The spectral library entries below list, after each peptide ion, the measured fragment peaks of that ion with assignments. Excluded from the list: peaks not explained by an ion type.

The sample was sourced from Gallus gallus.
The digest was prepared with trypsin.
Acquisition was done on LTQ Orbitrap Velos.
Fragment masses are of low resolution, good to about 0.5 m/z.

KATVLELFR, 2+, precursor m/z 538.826
[183.15,7] b2-NH3
[283.25,8] b3-H2O
[301.13,26] b3
[400.33,7] b4
[435.36,21] y3
[436.33,8] y3 iso1
[439.31,7] y7²⁺
[564.48,67] y4
[565.30,29] y4 iso1
[642.52,8] b6
[677.48,73] y5
[678.43,36] y5 iso1
[755.50,9] b7
[776.55,45] y6
[777.61,19] y6 iso1
[877.60,100] y7
[878.58,54] y7 iso1
[930.67,8] y8-H2O
[948.64,74] y8
[949.71,46] y8 iso1
Confidence in the match: high, 99%

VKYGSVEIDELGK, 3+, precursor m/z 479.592
[204.10,9] y2
[228.14,13] b2
[317.24,19] y3
[337.85,38] y6²⁺
[373.22,12] b7-H2O²⁺ or b3-H2O
[382.27,33] b7²⁺
[391.45,8] b3
[446.31,20] y4
[535.40,8] b5
[561.33,100] y5
[562.40,19] y5 iso1
[605.45,92] y11²⁺
[634.41,26] b6
[635.53,11] b6 iso1
[669.65,38] y12²⁺
[674.46,88] y6
[675.41,17] y6 iso1
[763.53,41] b7
[764.47,12] b7 iso1
[803.49,36] y7
[804.53,9] y7 iso1
Confidence in the match: high, 99%

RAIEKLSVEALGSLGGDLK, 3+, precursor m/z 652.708
[260.30,10] y2
[341.41,7] b3
[432.30,7] y4
[470.32,25] b4
[489.32,24] y5
[490.47,7] y5 iso1
[540.47,10] b10-H2O²⁺
[549.56,20] b10²⁺
[597.08,17] b11-H2O²⁺
[598.41,17] b5
[599.46,8] b5 iso1
[625.49,10] b12-H2O²⁺
[689.45,33] y7
[711.50,18] b6
[712.44,9] b6 iso1
[746.47,100] y8
[747.48,51] y8 iso1
[798.64,9] b7
[849.29,88] b17²⁺
[859.57,31] y9
[896.74,8] b18-H2O²⁺
[905.45,8] b18²⁺
[930.59,30] y10
[931.57,17] y10 iso1
[1059.65,14] y11
[1060.63,8] y11 iso1
Confidence in the match: high, 99%